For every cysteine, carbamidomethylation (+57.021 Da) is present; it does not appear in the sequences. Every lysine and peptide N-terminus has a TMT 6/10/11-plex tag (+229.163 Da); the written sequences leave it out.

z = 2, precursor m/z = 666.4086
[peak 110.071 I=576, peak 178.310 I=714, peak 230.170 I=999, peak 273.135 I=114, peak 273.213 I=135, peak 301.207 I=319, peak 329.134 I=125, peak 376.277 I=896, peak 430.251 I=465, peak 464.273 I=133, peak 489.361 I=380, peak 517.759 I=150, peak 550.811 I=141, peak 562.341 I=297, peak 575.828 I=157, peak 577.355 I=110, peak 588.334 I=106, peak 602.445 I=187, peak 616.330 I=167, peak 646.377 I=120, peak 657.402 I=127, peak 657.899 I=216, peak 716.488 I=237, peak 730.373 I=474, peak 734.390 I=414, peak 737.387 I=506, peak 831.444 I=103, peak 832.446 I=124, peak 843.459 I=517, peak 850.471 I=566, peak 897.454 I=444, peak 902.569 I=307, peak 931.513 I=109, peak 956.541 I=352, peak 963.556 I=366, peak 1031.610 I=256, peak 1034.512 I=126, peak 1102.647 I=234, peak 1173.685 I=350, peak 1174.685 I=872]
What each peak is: y1 +K = 376.277, y2 +I = 489.361, y3 +L = 602.445, y4 +N = 716.488, y5 +W = 902.569, y6 +E = 1031.610, b1 +A = 301.207, b2 +E = 430.251, b3 +W = 616.330, b4 +N = 730.373, b5 +L = 843.459, b6 +I = 956.541, a1 = 273.213, a3 = 588.334, p-H2O^2 = 657.402, p-NH3^2 = 657.899, whole tag = 230.170
Assignment: AEWNLIK (0.99)
Theoretical neutral mass: 1330.8015 Da | Share of listed intensity explained: 47% | Observed mass: 1330.803 Da | Order taken from the database: none

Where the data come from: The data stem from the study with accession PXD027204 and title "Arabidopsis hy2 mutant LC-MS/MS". The sample analysed here came from Arabidopsis thaliana. Digestion was done with trypsin. Spectra were acquired by HCD fragmentation; the instrument was Orbitrap Fusion Lumos.